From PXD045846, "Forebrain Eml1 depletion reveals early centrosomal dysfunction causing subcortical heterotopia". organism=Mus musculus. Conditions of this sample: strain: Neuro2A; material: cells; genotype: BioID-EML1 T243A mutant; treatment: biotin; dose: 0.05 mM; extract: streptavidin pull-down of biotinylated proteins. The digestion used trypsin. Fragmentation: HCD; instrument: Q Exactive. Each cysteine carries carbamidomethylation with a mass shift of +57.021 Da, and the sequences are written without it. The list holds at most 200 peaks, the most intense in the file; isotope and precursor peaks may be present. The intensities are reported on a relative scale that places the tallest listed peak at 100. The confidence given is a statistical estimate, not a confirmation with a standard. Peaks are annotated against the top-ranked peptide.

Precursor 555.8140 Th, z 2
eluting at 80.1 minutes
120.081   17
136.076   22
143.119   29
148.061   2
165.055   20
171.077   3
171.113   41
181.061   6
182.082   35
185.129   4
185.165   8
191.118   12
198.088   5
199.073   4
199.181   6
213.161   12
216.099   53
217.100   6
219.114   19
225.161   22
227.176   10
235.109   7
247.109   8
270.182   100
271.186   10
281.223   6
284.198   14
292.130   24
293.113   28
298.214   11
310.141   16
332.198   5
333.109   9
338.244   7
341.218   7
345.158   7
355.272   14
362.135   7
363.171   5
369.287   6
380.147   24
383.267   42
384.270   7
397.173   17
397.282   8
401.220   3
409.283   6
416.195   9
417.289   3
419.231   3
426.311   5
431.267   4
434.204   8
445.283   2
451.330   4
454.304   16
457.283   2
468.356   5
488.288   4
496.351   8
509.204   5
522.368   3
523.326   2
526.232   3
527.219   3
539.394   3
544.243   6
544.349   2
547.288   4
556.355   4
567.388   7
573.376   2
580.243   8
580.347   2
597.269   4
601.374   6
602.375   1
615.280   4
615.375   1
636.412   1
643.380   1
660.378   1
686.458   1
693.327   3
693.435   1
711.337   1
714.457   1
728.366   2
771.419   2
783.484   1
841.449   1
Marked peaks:
182.082 → y1 +Y
310.141 → y2 +Q
397.173 → y3 +S
544.243 → y4 +F
615.280 → y5 +A
728.366 → y6 +I
841.449 → y7 +L
171.113 → b2 +GL
270.182 → b3 +V
383.267 → b4 +L
496.351 → b5 +I
567.388 → b6 +A
714.457 → b7 +F
292.130 → y2-18
293.113 → y2-17
380.147 → y3-17
526.232 → y4-18
527.219 → y4-17
597.269 → y5-18
711.337 → y6-17
783.484 → b8-18
143.119 → a2
355.272 → a4
468.356 → a5
539.394 → a6
686.458 → a7
185.129 → int. IA
185.165 → int. LV-28
191.118 → int. AF-28
198.088 → int. SQ-18
199.181 → int. LI-28
213.161 → int. LV
216.099 → int. SQ
217.100 → int. FS-18
219.114 → int. AF
227.176 → int. LI
235.109 → int. FS
298.214 → int. LIA
332.198 → int. IAF
345.158 → int. FSQ-18
363.171 → int. FSQ
397.282 → int. VLIA
419.231 → int. IAFS
434.204 → int. AFSQ
445.283 → int. LIAF
120.081 → immonium F
136.076 → immonium Y
271.186 → b3 13C
384.270 → b4 13C
Assignment: GLVLIAFSQY
Match confidence: firm
Modifications: none | Calculated mass: 1109.6121 Da | Precursor mass error: +1.2 ppm | Backbone bonds with an ion: 8 of 9 | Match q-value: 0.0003 | Termini: one end was not made by the enzyme